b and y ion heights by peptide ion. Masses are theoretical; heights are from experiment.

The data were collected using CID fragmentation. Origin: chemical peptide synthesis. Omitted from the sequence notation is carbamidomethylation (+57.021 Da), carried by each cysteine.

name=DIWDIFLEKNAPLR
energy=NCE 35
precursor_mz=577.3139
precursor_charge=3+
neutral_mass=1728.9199
m/z (Th)              Relative intensity    Annotation
229.118               7                     b2
385.256               3                     y3
415.198               1                     b3
456.293               1                     y4
470.782               1                     y8(2+)
544.317               2                     y9(2+)
570.336               5                     y5
600.859               1                     y10(2+)
637.824               2                     b10(2+)
643.309               1                     b5
658.372               9                     y11(2+)
673.343               3                     b11(2+)
751.412               100                   y12(2+)
//

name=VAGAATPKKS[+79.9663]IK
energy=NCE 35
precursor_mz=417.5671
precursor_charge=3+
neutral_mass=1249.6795
m/z (Th)              Relative intensity    Annotation
171.113               9                     b2
476.765               2                     y8(2+)
512.284               2                     y9(2+)
540.794               100                   y10(2+)
576.313               31                    y11(2+)
//

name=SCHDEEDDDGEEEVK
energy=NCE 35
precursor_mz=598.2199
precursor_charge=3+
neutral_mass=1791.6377
m/z (Th)              Relative intensity    Annotation
379.624               18                    b6(2+)
403.182               9                     y7(2+)
437.138               27                    b7(2+)
494.651               45                    b8(2+)
500.156               9                     b4
504.266               45                    y4
518.209               18                    y9(2+)
552.165               64                    b9(2+)
580.675               100                   b10(2+)
582.731               18                    y10(2+)
629.198               9                     b5
633.309               36                    y5
645.197               18                    b11(2+)
690.330               64                    y6
709.718               18                    b12(2+)
758.241               45                    b6
773.295               9                     y13(2+)
774.239               27                    b13(2+)
805.357               45                    y7
823.773               45                    b14(2+)
873.268               18                    b7
920.384               18                    y8
//

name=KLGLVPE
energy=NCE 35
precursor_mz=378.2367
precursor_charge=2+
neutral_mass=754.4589
m/z (Th)              Relative intensity    Annotation
148.060               1                     y1
242.186               4                     b2
245.113               84                    y2
304.710               5                     b6(2+)
344.182               12                    y3
412.292               13                    b4
511.360               100                   b5
514.287               2                     y5
608.413               2                     b6
//

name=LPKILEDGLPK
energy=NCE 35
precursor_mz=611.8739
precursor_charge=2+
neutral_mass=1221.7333
m/z (Th)              Relative intensity    Annotation
211.144               3                     b2
244.166               20                    y2
339.239               14                    b3
357.250               4                     y3
414.271               21                    y4
433.753               1                     b8(2+)
442.758               1                     y8(2+)
452.323               20                    b4
506.806               100                   y9(2+)
529.298               12                    y5
538.821               3                     b10(2+)
555.332               88                    y10(2+)
565.407               10                    b5
658.341               14                    y6
694.450               10                    b6
771.425               52                    y7
809.477               18                    b7
866.498               7                     b8
884.509               42                    y8
979.582               34                    b9
1012.604              16                    y9
1076.635              3                     b10
1109.656              2                     y10
//

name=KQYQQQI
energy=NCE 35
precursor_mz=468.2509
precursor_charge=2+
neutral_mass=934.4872
m/z (Th)              Relative intensity    Annotation
257.161               12                    b2
260.160               15                    y2
338.674               14                    b5(2+)
388.219               24                    y3
402.704               100                   b6(2+)
420.224               21                    b3
516.278               11                    y4
548.283               36                    b4
676.341               34                    b5
679.341               18                    y5
804.400               51                    b6
//

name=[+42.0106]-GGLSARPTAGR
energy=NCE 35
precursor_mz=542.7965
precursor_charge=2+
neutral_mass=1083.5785
m/z (Th)              Relative intensity    Annotation
175.119               8                     y1
232.140               2                     y2
251.143               1                     y5(2+)
270.145               16                    b3
303.178               5                     y3
329.193               4                     y6(2+)
357.177               15                    b4
364.712               4                     y7(2+)
404.225               3                     y4
408.228               5                     y8(2+)
428.214               1                     b5
455.741               5                     b10(2+)
464.770               4                     y9(2+)
493.281               2                     y10(2+)
501.278               100                   y5
584.315               42                    b6
728.416               1                     y7
782.416               9                     b8
853.453               10                    b9
910.474               26                    b10
928.532               17                    y9
//

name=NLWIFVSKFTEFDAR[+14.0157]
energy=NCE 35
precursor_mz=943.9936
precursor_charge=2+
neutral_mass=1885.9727
m/z (Th)              Relative intensity    Annotation
375.199               3                     y3
414.214               40                    b3
522.267               10                    y4
527.298               16                    b4
607.314               2                     y10(2+)
651.310               9                     y5
674.366               19                    b5
680.848               6                     y11(2+)
737.390               23                    y12(2+)
752.357               28                    y6
756.898               17                    b12(2+)
773.434               16                    b6
814.411               2                     b13(2+)
830.430               63                    y13(2+)
849.930               2                     b14(2+)
860.466               8                     b7
886.972               3                     y14(2+)
899.426               77                    y7
988.561               2                     b8
1027.521              38                    y8
1114.553              100                   y9
1135.630              12                    b9
1213.621              47                    y10
1236.678              4                     b10
1360.690              70                    y11
1365.720              9                     b11
1473.774              21                    y12
1627.816              53                    b13
1659.853              3                     y13
1698.853              3                     b14
//

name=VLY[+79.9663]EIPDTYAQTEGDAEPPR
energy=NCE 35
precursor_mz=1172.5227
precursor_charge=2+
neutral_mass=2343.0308
m/z (Th)              Relative intensity    Annotation
369.224               18                    y3
456.189               4                     b3
498.267               2                     y4
569.304               8                     y5
585.232               15                    b4
684.331               1                     y6
698.316               23                    b5
741.353               9                     y7
775.342               1                     y14(2+)
823.868               1                     y15(2+)
870.395               4                     y8
880.410               3                     y16(2+)
910.396               3                     b7
944.932               2                     y17(2+)
971.443               11                    y9
1011.443              5                     b8
1066.446              6                     y18(2+)
1099.501              22                    y10
1122.988              39                    y19(2+)
1245.544              6                     b10
1333.602              14                    y12
1373.602              5                     b11
1434.650              8                     y13
1474.650              2                     b12
1549.677              7                     y14
1603.693              2                     b13
1646.729              100                   y15
1660.714              2                     b14
1759.813              5                     y16
1775.741              3                     b15
1846.778              3                     b16
1888.856              1                     y17
1975.821              22                    b17
//

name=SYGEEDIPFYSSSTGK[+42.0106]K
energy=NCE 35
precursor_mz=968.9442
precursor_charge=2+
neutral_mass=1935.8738
m/z (Th)              Relative intensity    Annotation
374.240               2                     y3
475.287               1                     y4
562.320               2                     y5
566.209               1                     b5
572.288               1                     y10(2+)
649.352               3                     y6
681.236               5                     b6
736.384               10                    y7
794.320               18                    b7
815.386               1                     y14(2+)
843.896               4                     y15(2+)
899.447               7                     y8
925.428               2                     y16(2+)
1038.442              3                     b9
1046.515              2                     y9
1143.568              100                   y10
1201.505              5                     b10
1256.652              7                     y11
1288.537              2                     b11
1371.679              4                     y12
1375.569              1                     b12
1500.722              3                     y13
1563.649              1                     b14
//

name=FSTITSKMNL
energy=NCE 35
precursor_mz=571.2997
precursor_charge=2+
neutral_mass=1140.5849
m/z (Th)              Relative intensity    Annotation
235.108               9                     b2
246.145               11                    y2
336.155               4                     b3
377.185               4                     y3
403.726               2                     y7(2+)
449.239               20                    b4
454.250               9                     y8(2+)
497.766               7                     y9(2+)
505.280               41                    y4
505.752               70                    b9(2+)
550.287               15                    b5
592.312               46                    y5
637.319               7                     b6
693.360               100                   y6
765.414               7                     b7
806.444               17                    y7
896.455               22                    b8
907.492               28                    y8
994.524               4                     y9
1010.498              9                     b9
//

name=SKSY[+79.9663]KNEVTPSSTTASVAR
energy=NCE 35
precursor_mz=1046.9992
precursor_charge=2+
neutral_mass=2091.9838
m/z (Th)              Relative intensity    Annotation
432.257               4                     y4
488.757               1                     y10(2+)
503.294               3                     y5
546.196               1                     b4
559.250               3                     b9(2+)
588.815               1                     y12(2+)
604.341               5                     y6
674.291               6                     b5
705.389               6                     y7
774.405               5                     y15(2+)
788.334               5                     b6
792.421               7                     y8
874.891               3                     b16(2+)
879.453               5                     y9
895.920               4                     y16(2+)
917.376               8                     b7
924.425               1                     b17(2+)
939.436               18                    y17(2+)
959.943               1                     b18(2+)
976.506               100                   y10
1003.483              2                     y18(2+)
1016.445              39                    b8
1077.553              60                    y11
1117.493              31                    b9
1176.622              22                    y12
1301.577              3                     b11
1305.664              12                    y13
1388.609              3                     b12
1419.707              25                    y14
1489.657              2                     b13
1547.802              4                     y15
1661.742              2                     b15
1847.842              1                     b17
1877.864              1                     y17
1918.879              5                     b18
//

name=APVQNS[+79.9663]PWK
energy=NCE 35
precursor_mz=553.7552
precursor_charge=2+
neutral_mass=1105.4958
m/z (Th)              Relative intensity    Annotation
169.097               3                     b2
268.166               6                     b3
333.192               4                     y2
356.147               1                     y5(2+)
396.224               17                    b4
420.176               3                     y6(2+)
430.245               33                    y3
469.710               29                    y7(2+)
510.267               19                    b5
518.237               100                   y8(2+)
597.243               5                     y4
677.265               3                     b6
711.286               18                    y5
774.318               3                     b7
839.345               5                     y6
938.413               23                    y7
960.398               6                     b8
//

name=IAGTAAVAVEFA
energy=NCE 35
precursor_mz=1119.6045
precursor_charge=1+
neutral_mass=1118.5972
m/z (Th)              Relative intensity    Annotation
414.235               3                     b5
485.272               9                     b6
584.340               14                    b7
635.340               5                     y6
655.377               52                    b8
706.377               4                     y7
754.446               32                    b9
878.462               3                     y9
883.488               31                    b10
935.483               4                     y10
1006.520              6                     y11
1030.557              100                   b11
//